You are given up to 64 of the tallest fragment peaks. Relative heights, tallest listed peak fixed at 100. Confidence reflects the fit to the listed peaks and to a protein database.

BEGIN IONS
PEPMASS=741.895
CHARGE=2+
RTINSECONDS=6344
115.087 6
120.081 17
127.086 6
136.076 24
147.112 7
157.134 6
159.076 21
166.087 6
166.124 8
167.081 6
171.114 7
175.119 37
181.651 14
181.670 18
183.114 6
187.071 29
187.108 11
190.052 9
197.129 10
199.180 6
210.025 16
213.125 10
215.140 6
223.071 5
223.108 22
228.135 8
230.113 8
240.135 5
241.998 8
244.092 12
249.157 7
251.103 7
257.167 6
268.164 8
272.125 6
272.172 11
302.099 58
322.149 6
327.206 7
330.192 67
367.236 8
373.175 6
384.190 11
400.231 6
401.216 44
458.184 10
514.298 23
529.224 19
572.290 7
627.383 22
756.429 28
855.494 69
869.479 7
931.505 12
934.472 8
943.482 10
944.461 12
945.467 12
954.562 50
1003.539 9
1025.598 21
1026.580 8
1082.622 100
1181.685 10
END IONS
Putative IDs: {"DADVGAVVELLPER": "high, 99%"}
Molecular formula: C64H107N17O23
Calculated monoisotopic mass: 1481.7726 Da
Bond coverage: 11 of 13
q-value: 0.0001
Protein match: Putative diacyglycerol O-acyltransferase Rv3087 (Rv3087, P9WKB1)
Protein positions: 349-362
Observed mass: 1481.775 Da
Fragment matches: a2 (159.076); int AV (171.114); y1 (175.119); b2 (187.071); int VGA (228.135); int DVG (272.125); b3 (302.099); y3-NH3 (384.190); y3 (401.216); b5 (458.184); y4 (514.298); b6 (529.224); y5 (627.383); y6 (756.429); y7 (855.494); y8 (954.562); y9 (1025.598); y10 (1082.622); y11 (1181.685)

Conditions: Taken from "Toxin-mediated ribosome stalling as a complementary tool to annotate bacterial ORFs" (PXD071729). Species of origin: Mycobacterium tuberculosis H37Rv. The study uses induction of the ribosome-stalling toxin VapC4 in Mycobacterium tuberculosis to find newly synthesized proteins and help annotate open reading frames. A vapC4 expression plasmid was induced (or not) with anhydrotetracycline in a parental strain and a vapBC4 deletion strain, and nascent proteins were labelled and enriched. Peptides were generated by digestion with trypsin. Run on Orbitrap Eclipse.